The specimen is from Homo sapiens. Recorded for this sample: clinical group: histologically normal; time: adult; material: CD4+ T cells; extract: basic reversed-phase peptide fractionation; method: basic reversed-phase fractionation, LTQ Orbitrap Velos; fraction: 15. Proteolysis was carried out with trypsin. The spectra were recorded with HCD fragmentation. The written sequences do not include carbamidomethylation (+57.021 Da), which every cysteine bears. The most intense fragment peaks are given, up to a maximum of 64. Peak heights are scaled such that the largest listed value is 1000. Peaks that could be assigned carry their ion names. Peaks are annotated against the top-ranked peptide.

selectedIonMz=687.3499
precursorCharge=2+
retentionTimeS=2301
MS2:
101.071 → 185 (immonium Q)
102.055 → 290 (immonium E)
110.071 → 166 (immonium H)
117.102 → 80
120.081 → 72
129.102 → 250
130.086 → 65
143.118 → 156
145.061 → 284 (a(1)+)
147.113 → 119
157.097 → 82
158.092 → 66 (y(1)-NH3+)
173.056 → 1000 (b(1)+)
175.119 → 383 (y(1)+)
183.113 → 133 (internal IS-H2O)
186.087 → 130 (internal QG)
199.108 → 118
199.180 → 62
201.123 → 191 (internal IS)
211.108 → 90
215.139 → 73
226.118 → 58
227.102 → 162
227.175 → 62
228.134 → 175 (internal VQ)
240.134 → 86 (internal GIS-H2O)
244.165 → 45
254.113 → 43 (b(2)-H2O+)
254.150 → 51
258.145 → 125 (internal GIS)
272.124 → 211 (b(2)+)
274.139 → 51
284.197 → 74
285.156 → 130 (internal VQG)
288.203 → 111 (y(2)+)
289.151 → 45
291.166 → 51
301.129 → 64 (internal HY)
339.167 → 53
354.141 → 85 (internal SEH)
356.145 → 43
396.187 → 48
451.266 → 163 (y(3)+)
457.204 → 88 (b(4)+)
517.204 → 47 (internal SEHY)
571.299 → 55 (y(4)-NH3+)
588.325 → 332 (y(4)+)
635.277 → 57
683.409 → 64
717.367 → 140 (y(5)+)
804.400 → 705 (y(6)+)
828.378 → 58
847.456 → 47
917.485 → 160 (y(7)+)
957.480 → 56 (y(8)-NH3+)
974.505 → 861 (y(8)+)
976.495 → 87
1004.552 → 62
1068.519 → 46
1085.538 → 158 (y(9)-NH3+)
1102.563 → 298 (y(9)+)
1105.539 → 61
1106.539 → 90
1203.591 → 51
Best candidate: (carb)-EVQGISEHYLR
Match probability: 99%
Chemical formula: C59H92N18O20
Matched intensity: 73%
Protein: 5'-3' exoribonuclease 1 (XRN1, Q8IZH2)
Taxon: Homo sapiens
Measured neutral mass: 1372.685 Da
Residues the ladder does not order: none